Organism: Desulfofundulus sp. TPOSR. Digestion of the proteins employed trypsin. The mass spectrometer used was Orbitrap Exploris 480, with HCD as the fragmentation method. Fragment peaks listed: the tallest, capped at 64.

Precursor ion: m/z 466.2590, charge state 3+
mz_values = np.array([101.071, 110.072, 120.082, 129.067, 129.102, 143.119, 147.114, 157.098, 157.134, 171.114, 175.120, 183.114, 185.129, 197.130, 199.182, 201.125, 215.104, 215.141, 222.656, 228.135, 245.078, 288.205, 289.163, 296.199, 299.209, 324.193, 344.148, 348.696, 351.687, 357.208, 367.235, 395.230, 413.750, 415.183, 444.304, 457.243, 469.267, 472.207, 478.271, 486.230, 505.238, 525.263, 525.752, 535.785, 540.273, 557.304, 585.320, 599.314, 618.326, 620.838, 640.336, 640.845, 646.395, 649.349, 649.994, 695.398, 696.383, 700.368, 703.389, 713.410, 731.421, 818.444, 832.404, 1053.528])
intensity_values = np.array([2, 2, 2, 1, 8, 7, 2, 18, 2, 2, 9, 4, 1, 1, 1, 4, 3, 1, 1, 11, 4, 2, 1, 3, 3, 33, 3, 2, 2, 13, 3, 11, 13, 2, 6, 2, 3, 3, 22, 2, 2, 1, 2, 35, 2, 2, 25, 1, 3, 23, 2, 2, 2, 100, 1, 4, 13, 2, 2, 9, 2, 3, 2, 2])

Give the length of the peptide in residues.
It contains 13 residues.

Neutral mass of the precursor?
Subtract 1.00728 from the m/z and multiply the result by 3: 1395.755 Da.

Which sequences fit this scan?
1) VGAVDELPGDRLR | 0.99

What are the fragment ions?
y1 (175.120), y2 (288.205), y3 (444.304), y3²⁺ (222.656), y6 (713.410), y6²⁺ (357.208), y7²⁺ (413.750), y8²⁺ (478.271), y9²⁺ (535.785), y10²⁺ (585.320), y11²⁺ (620.838), y12²⁺ (649.349), b2 (157.098), b3 (228.135), y6-H2O (695.398), y6-NH3 (696.383), y6-NH3²⁺ (348.696), y8-H2O²⁺ (469.267), y9-NH3 (1053.528), a2 (129.102), int. GA-CO (101.071), int. GA (129.067), int. AV-CO (143.119), int. AV (171.114), int. VD (215.104), int. DE (245.078), int. VDE (344.148), int. AVDE (415.183)